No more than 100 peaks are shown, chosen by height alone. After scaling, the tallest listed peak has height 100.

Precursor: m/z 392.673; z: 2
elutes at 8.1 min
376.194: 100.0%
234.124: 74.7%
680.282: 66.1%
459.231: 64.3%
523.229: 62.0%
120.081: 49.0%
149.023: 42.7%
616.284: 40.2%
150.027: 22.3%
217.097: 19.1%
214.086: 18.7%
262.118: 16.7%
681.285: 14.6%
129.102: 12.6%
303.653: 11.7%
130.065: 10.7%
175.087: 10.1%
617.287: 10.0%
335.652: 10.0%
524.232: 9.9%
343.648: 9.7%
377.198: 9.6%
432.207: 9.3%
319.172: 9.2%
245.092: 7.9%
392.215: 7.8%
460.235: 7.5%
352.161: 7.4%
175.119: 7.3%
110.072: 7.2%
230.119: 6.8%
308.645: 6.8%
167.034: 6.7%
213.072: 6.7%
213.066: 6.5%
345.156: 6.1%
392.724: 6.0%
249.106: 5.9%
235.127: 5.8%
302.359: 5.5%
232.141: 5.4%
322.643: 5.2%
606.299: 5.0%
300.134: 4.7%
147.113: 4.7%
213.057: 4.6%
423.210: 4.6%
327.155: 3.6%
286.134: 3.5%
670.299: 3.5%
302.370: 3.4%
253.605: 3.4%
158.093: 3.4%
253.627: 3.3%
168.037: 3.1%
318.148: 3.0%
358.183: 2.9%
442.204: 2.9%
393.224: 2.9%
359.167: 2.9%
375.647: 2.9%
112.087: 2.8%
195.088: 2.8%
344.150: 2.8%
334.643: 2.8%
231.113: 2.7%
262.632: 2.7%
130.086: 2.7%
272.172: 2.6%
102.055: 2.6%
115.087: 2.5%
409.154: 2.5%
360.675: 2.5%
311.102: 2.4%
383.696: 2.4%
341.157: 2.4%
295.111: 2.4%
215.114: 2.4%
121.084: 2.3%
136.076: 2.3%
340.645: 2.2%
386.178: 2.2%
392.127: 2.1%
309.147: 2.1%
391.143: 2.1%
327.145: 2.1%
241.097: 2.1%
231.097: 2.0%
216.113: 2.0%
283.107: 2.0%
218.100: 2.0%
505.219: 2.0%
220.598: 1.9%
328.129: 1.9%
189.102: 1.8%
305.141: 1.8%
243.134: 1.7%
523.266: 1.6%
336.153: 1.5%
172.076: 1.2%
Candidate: NFM(+15.99)GSGR
Est. probability: 0.99
Also possible: n/a
Mods: oxidation on M3 | Formula: C31H49N11O11S | Bond coverage: 6 of 6 | Precursor neutral mass: 783.331 Da
Ions assigned: 112.087 is immonium R-NH3 | 120.081 is immonium F | 121.084 is immonium F 13C | 158.093 is y1-NH3 | 175.119 is y1 | 215.114 is y2-NH3 | 232.141 is y2 | 234.124 is a2 | 235.127 is a2 13C | 245.092 is b2-NH3 | 253.605 is y5-NH3++ | 262.118 is b2 | 295.111 is internal FM(+15.99) | 303.653 is y6-CH4SO++ | 319.172 is y3 | 335.652 is y6++ | 336.153 is y6++ 13C | 345.156 is b3-CH4SO | 358.183 is y4-H2O | 359.167 is y4-NH3 | 360.675 is precursor-CH4SO++ | 376.194 is y4 | 377.198 is y4 13C | 409.154 is b3 | 459.231 is y5-CH4SO | 460.235 is y5-CH4SO 13C | 505.219 is y5-H2O | 523.229 is y5 | 524.232 is y5 13C | 606.299 is y6-CH4SO | 670.299 is y6

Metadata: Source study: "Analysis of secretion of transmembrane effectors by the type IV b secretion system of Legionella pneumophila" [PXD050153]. Species sampled: Legionella pneumophila. Enzyme used for proteolysis: trypsin. Fragmentation was carried out by HCD, with Q Exactive as the instrument.